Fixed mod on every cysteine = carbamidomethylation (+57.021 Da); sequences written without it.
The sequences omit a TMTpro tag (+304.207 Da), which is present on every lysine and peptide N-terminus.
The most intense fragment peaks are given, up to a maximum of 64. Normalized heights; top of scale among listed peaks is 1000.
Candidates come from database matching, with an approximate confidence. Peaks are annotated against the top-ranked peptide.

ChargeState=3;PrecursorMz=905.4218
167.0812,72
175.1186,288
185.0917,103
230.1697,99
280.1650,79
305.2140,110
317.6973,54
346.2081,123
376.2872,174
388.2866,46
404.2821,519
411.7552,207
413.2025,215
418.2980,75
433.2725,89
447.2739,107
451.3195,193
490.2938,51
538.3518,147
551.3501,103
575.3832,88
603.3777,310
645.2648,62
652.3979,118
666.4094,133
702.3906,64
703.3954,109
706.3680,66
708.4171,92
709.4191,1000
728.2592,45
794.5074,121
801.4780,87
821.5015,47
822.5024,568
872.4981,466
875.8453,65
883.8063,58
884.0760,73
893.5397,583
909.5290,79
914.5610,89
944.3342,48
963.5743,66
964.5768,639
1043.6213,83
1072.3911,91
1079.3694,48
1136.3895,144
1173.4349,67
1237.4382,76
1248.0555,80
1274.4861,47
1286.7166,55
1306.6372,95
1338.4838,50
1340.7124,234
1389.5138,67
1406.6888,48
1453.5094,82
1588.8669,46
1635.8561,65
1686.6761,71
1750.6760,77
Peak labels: y6 645.2648, y9 1079.3694, y10 1136.3895, y11 1237.4382, y12 1338.4838, y13 1453.5094, y16 1750.6760, y16++ 875.8453, b1 404.2821, b2 551.3501, b3 652.3979, b4 709.4191, b5 822.5024, b6 893.5397, b7 964.5768, y10-CH4SO 1072.3911, y11-CH4SO 1173.4349, y12-CH4SO 1274.4861, y13-CH4SO 1389.5138, y16-CH4SO 1686.6761, b8-H2O 1043.6213, a1 376.2872, a5 794.5074, internal PS-H2O 167.0812, internal PS 185.0917, internal PSLD 413.2025, intact tag 305.2140
Rank 1: VFTGLAAPSLDTTGCCNHVDGM[+15.9949]A
Probability: 0.99
Competing matches: none
Mods: oxidation on M22 | Share of listed intensity explained: 57% | Bond coverage: 13 of 22 | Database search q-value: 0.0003 | Protein match: WD repeat and coiled-coil-containing protein (WDCP, Q9H6R7) | Taxon: Homo sapiens | Observed mass: 2713.244 Da | Order not fixed by the main ion series: P8-L10, C15-N17, H18-A23
Apparently also in the isolation window: QGLPTLQQDEFLQSGVQSK, charge 3, m/z 904.50; its peaks: y1 451.3195, b2 490.2938, y2 538.3518, b3 603.3777, y3 666.4094, b5 801.4780, y6 909.5290, b6 914.5610

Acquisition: This one is from Homo sapiens. Digestion of the proteins employed trypsin. MS instrument: Orbitrap Fusion Lumos | fragmentation: HCD.